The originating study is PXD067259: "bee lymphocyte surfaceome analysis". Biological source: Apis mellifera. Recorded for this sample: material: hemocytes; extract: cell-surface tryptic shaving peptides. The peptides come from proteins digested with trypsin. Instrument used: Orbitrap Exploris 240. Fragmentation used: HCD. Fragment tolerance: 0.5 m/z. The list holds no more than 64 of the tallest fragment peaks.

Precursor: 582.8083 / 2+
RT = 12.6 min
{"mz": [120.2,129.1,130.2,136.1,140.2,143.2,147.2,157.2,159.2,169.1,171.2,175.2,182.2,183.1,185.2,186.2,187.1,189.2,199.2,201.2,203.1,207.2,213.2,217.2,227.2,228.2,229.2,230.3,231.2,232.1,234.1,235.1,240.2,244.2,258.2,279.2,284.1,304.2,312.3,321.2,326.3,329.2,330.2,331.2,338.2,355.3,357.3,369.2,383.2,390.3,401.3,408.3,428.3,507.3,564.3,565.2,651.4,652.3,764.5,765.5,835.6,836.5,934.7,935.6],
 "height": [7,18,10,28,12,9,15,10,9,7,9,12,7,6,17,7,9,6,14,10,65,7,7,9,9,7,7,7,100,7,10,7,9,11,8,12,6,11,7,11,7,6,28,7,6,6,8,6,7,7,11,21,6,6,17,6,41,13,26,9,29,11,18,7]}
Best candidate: TEVAISGVSSSK 0.99
Mods: none
Precursor error: -1.1 ppm
Backbone bonds with an ion: 10 of 11
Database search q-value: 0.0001
Precursor neutral mass: 1163.602 Da
Order not shown by the fragments: T1-E2
Explained peaks:
147.2,y1
234.1,y2
321.2,y3
408.3,y4
507.3,y5
564.3,y6
651.4,y7
326.3,y7++
764.5,y8
835.6,y9
934.7,y10
231.2,b2
330.2,b3
401.3,b4
129.1,y1-H2O
217.2,y2-NH3
304.2,y3-NH3
390.3,y4-H2O
213.2,b2-H2O
312.3,b3-H2O
383.2,b4-H2O
203.1,a2
565.2,y6 M+1
652.3,y7 M+1
765.5,y8 M+1
836.5,y9 M+1
935.6,y10 M+1